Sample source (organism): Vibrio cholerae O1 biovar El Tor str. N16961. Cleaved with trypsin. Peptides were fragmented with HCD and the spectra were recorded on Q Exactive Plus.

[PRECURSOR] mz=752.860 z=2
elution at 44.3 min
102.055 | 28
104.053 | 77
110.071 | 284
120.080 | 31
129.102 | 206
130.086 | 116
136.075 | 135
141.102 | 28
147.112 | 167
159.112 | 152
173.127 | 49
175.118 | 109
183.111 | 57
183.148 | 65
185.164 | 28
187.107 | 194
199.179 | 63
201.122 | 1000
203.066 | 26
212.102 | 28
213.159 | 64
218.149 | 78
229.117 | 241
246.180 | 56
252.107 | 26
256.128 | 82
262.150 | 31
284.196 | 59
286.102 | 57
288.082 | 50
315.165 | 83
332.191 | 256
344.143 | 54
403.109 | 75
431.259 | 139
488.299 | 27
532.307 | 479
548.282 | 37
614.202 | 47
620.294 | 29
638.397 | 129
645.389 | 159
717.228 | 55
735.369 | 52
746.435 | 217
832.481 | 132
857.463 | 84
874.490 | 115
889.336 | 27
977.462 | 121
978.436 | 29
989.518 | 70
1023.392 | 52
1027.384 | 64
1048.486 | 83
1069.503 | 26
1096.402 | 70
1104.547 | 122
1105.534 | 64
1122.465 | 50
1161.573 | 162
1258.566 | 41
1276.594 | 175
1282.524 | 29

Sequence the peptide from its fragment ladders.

With m/z 752.860 and charge 2+, the precursor has a neutral mass of 1503.705 Da.

Start at 19.018 (water plus a proton) and follow the y series from the C-terminus:
y1 147.112: +128.094 = K
y2 218.149: +71.037 = A
y3 332.191: +114.042 = N
y4 431.259: +99.068 = V
y5 532.307: +101.048 = T
y6 645.389: +113.082 = L/I
y7 746.435: +101.046 = T
y8 874.490: +128.055 = Q
y9 989.518: +115.028 = D
y10 1104.547: +115.029 = a gap consistent with D
y11 1161.573: +57.026 = G
y12 1276.594: +115.021 = D
Subtract the last y ion from the whole peptide (MH+): 228.12 = tentatively D + L/I, or E + V, order unknown

b series | from N-terminus | start H+ (1.007):
b2 229.117: +228.110 = tentatively D + L/I, or E + V, or M + P, order unknown
b3 344.143: +115.026 = D

Combined: <228.110>DG<115.029>DQTLTVNAK. These steps give only the mass of each gap. Read L as L or I.

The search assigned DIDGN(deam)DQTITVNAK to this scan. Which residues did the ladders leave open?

228.110: DI, 228.111 by calculation
115.029: N(deam), 115.027 by calculation
Total: 1503.705 Da calculated, 1503.705 Da from the precursor.

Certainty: 99%
Peak assignments: y1-H2O at 129.102, y1-NH3 at 130.086, y1 at 147.112, a2 at 201.122, y2 at 218.149, b2 at 229.117, int(DGN(deam)) at 288.082, y3-NH3 at 315.165, y3 at 332.191, b3 at 344.143, int(DGN(deam)D) at 403.109, y4 at 431.259, y5 at 532.307, y6 at 645.389, y7 at 746.435, y8-NH3 at 857.463, y8 at 874.490, y9 at 989.518, y10 at 1104.547, y11 at 1161.573, y12 at 1276.594